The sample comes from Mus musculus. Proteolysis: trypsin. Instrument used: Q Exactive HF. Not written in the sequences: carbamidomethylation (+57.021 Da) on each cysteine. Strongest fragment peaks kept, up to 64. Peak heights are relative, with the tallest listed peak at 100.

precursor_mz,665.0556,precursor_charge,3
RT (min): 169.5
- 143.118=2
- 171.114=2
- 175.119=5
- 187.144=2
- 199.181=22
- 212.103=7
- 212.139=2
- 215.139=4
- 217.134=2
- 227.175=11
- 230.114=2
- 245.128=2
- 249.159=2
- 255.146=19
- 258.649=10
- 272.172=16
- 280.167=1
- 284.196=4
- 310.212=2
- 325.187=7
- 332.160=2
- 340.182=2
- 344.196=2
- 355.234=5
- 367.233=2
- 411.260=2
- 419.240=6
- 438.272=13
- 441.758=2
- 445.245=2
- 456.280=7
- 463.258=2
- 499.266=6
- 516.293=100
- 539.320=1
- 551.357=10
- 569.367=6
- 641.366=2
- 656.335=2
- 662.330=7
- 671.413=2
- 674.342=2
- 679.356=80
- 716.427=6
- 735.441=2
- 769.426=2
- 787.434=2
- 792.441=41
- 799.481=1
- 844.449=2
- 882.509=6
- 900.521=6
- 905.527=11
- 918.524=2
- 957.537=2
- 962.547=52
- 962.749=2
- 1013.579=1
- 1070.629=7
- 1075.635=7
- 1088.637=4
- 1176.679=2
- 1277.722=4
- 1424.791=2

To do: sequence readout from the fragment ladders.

Precursor at m/z 665.0556 and 3+, hence neutral mass 1992.145 Da.

y series read C-terminus first; origin at water plus a proton (19.018):
y1 175.119: +156.101 = R
y2 272.172: +97.053 = P
y3 419.240: +147.068 = F
y4 516.293: +97.053 = P
y5 679.356: +163.063 = Y
y6 792.441: +113.085 = L/I
y7 905.527: +113.086 = L/I
y8 962.547: +57.020 = G
y9 1075.635: +113.088 = L/I
y10 1176.679: +101.044 = T
y11 1277.722: +101.043 = T
y12 1424.791: +147.069 = F
From the end of the y ladder to the whole peptide (MH+): 568.36 = residues left unassigned

We read the b series from the N-terminus, starting from a proton (1.007):
b2 227.175: +226.168 = possibly L/I + L/I
b3 355.234: +128.059 = Q
b4 456.280: +101.046 = T
b5 569.367: +113.087 = L/I
b6 716.427: +147.060 = F
b8 918.524: +202.097 = a gap that could be A + M, or T + T
b10 1088.637: +170.113 = a gap that could be A + V, or G + L/I

Partial sequence: [gap 226.168]QTLFTTLGLLYPFPR. Leu and Ile weigh the same, so both are written L.

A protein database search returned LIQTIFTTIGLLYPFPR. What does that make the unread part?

LI weighs 226.168, for the gap of 226.168.
The whole peptide comes to 1992.145 Da, against 1992.145 measured.

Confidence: 0.99
Annotation: y1+ (175.119) | y2+ (272.172) | y3+ (419.240) | y4+ (516.293) | y4++ (258.649) | y5+ (679.356) | y5++ (340.182) | y6+ (792.441) | y7+ (905.527) | y8+ (962.547) | y9+ (1075.635) | y10+ (1176.679) | y11+ (1277.722) | y12+ (1424.791) | b2+ (227.175) | b3+ (355.234) | b4+ (456.280) | b5+ (569.367) | b6+ (716.427) | b8+ (918.524) | b10+ (1088.637) | y2-NH3+ (255.146) | y4-NH3+ (499.266) | y5-NH3+ (662.330) | b4-H2O+ (438.272) | b5-H2O+ (551.357) | b8-H2O+ (900.521) | b10-H2O+ (1070.629) | a2+ (199.181) | internal IG-CO (143.118) | internal IG (171.114) | internal TI-CO (187.144) | internal QT-H2O (212.103) | internal TI (215.139) | internal PF-CO (217.134) | internal QT (230.114) | internal PF (245.128) | internal IGL (284.196) | internal TIFT (463.258)